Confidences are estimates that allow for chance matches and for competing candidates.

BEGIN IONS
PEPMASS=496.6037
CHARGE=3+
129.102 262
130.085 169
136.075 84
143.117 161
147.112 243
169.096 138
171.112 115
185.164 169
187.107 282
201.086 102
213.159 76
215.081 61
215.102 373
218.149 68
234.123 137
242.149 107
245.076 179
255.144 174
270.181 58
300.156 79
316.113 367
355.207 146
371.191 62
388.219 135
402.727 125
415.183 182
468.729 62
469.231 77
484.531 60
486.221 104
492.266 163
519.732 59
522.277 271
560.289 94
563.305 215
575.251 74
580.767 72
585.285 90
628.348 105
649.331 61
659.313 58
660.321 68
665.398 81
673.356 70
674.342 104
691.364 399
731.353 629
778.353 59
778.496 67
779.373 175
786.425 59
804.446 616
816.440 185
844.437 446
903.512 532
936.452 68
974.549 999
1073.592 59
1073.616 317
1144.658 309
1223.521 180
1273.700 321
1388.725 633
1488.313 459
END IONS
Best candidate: VDEAVAVLQAHHAK
Confidence: 0.99
Molecular formula: C65H106N20O20
Precursor mass error: +0.0 ppm
Share of listed intensity explained: 64%
Protein: Polyadenylate-binding protein 4 (PABPC4, Q13310)
Residues the ladder does not order: none
Matched peaks: 129.102 (y1-18); 130.085 (y1-17); 143.117 (internal AV-28); 147.112 (y1); 171.112 (internal AV); 185.164 (internal VL-28); 187.107 (a2); 201.086 (internal EA); 213.159 (internal VL); 215.102 (b2); 218.149 (y2); 242.149 (internal LQ); 245.076 (internal DE); 270.181 (internal VAV); 300.156 (internal EAV); 316.113 (internal DEA); 355.207 (y3); 371.191 (internal EAVA); 402.727 (y7(2+)); 415.183 (b4); 492.266 (y4); 563.305 (y5); 585.285 (b6); 628.348 (y12-18(2+)); 691.364 (y6); 804.446 (y7); 903.512 (y8); 974.549 (y9); 1073.616 (y10); 1144.658 (y11); 1273.700 (y12); 1388.725 (y13)

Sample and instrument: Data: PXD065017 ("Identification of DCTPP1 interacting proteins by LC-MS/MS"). Biological source: Homo sapiens. Experimental condition: strain: HTR-8/SVneo; material: cell lysate; treatment: anti-HA immunoprecipitation; extract: anti-HA immunoprecipitate, in-gel tryptic digest. The digestion used trypsin. Note that the instrument was Orbitrap Eclipse. Charge deconvolution was applied to those fragments whose charge was readable.